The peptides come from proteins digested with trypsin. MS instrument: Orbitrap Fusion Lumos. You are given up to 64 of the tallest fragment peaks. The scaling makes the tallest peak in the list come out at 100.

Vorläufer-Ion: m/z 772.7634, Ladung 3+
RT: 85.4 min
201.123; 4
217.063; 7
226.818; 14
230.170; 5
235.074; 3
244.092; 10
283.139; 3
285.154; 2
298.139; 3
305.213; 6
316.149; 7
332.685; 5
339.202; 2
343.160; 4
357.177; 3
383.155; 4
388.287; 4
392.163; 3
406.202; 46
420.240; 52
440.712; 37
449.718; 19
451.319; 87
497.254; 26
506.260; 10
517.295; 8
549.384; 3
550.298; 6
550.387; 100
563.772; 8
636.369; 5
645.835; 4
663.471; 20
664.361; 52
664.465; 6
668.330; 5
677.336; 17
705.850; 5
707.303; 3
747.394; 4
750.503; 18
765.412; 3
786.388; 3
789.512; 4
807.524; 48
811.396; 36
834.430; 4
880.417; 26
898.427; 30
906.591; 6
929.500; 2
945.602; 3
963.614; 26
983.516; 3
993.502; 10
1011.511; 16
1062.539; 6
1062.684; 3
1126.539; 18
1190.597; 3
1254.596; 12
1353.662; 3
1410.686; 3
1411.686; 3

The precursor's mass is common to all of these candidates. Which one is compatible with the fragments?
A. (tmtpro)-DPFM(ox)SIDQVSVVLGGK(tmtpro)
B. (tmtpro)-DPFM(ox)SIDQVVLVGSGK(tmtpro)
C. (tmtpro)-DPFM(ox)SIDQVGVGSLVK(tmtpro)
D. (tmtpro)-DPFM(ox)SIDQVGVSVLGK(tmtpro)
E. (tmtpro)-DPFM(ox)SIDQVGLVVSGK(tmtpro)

Chosen: C ((tmtpro)-DPFM(ox)SIDQVGVGSLVK(tmtpro)).

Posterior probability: 99%
Labelled peaks: 201.123 = SI internal; 217.063 = M(ox)S-H2O internal; 235.074 = M(ox)S internal; 244.092 = DQ internal; 285.154 = QVG internal; 298.139 = SID-H2O internal; 305.213 = cleaved tag; 316.149 = SID internal; 343.160 = DQV internal; 357.177 = IDQ internal; 392.163 = PFM(ox) internal; 420.240 = b1; 451.319 = y1; 517.295 = b2; 550.387 = y2; 636.369 = a3; 663.471 = y3; 664.361 = b3; 707.303 = PFM(ox)SID internal; 747.394 = b4-CH4SO; 750.503 = y4; 789.512 = y5-H2O; 807.524 = y5; 811.396 = b4; 834.430 = b5-CH4SO; 880.417 = b5-H2O; 898.427 = b5; 906.591 = y6; 945.602 = y7-H2O; 963.614 = y7; 983.516 = a6; 993.502 = b6-H2O; 1011.511 = b6; 1062.539 = b7-CH4SO; 1062.684 = y8; 1126.539 = b7; 1190.597 = b8-CH4SO; 1254.596 = b8; 1353.662 = b9; 1410.686 = b10; 1411.686 = b10 iso1